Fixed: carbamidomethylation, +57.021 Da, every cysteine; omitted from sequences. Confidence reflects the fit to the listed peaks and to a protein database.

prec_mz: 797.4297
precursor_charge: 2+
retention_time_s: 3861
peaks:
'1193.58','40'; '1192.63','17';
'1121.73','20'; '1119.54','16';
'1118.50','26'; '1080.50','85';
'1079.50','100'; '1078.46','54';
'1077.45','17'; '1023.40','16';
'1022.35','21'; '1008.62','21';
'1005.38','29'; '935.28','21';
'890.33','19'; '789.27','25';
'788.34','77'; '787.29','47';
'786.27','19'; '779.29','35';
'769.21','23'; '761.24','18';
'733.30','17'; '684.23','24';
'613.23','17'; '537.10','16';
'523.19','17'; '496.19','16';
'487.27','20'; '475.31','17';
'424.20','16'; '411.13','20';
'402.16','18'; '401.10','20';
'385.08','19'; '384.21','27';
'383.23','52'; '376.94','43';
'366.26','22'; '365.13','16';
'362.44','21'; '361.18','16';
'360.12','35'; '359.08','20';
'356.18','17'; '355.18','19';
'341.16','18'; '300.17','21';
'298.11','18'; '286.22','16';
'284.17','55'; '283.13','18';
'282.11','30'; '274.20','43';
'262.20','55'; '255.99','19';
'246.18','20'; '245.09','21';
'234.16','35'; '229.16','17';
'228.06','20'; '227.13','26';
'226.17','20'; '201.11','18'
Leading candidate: MNNIISFLWLQSK - 90%
PTMs: none
Chemical formula: C74H116N18O19S
Precursor mass error: +4.0 ppm
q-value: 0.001
Organism: Bacillus subtilis
Observed mass: 1592.845 Da
Order not fixed by the main ion series: M1-N3, S6-W9, S12-K13
Interpreted peaks:
| m/z | ion |
|---|---|
| 234.16 | y2 |
| 362.44 | y3 |
| 475.31 | y4 |
| 1008.62 | y8 |
| 1121.73 | y9 |
| 360.12 | b3 |
| 788.34 | precursor-H2O++ |

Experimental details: Biological source: Bacillus subtilis subsp. subtilis NCIB 3610 = ATCC 6051 = DSM 10. Conditions of this sample: strain: NCIB 3610; material: pellicle biofilm cells; time: 32 h. Proteolysis: trypsin. Method used for fragmentation: HCD. Expect fragment mass errors of up to 0.5 m/z.